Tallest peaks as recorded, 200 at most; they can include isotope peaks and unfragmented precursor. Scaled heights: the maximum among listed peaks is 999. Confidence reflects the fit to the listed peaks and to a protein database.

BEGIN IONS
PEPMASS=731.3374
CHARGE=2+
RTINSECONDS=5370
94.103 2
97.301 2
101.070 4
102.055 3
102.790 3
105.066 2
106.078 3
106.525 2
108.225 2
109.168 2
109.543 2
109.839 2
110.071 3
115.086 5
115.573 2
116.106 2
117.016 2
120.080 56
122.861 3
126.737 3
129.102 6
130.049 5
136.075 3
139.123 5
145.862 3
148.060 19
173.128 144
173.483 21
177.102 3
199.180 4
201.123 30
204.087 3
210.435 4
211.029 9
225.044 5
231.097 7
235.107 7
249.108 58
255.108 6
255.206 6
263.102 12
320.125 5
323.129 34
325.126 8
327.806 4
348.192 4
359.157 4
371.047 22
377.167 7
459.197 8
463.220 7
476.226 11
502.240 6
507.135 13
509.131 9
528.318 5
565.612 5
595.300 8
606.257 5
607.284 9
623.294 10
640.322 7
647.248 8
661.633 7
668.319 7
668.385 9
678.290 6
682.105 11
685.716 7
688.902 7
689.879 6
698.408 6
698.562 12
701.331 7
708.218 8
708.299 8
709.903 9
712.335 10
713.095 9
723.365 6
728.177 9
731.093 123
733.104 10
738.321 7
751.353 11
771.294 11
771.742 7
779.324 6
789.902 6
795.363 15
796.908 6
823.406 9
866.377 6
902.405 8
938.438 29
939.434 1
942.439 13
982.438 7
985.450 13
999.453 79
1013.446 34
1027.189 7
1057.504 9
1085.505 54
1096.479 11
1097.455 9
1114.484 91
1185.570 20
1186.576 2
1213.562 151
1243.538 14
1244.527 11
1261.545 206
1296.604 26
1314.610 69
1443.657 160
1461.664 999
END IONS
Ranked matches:
1. SIFDGFRDFQTE | 0.99
Modified residues: none
Formula: C66H92N16O22
Monoisotopic mass: 1460.6572 Da
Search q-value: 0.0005
Species: Homo sapiens
What each peak is: y1 (148.060) | y2 (249.108) | y3 (377.167) | y6 (795.363) | y7 (942.439) | y8 (999.453) | y9 (1114.484) | y10 (1261.545) | b2 (201.123) | b3 (348.192) | b4 (463.220) | b7 (823.406) | b8 (938.438) | b9 (1085.505) | b10 (1213.562) | b10^2 (607.284) | b11 (1314.610) | y1-18 (130.049) | y2-18 (231.097) | y3-18 (359.157) | y9-18 (1096.479) | y9-17 (1097.455) | y10-18 (1243.538) | b11-18 (1296.604) | a2 (173.128) | a9 (1057.504) | a10 (1185.570) | prec (1461.664) | int. FD-28 (235.107) | int. FD (263.102) | int. FDG (320.125) | int. DGFR (476.226) | immonium Q (101.070) | immonium E (102.055) | immonium F (120.080) | b8 M+1 (939.434) | a10 M+1 (1186.576)

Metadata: Biological source: Homo sapiens. The sample: run type: fraction series; strain: SK-N-MC expressing HLA-A*02:01; material: cells; health: Ewing sarcoma; treatment: untreated; extract: HLA class I peptides (bb7.2 immunoprecipitation); fraction: 9. No digest: the peptides were measured without adding a protease. Mass spectrometer used: Orbitrap Fusion.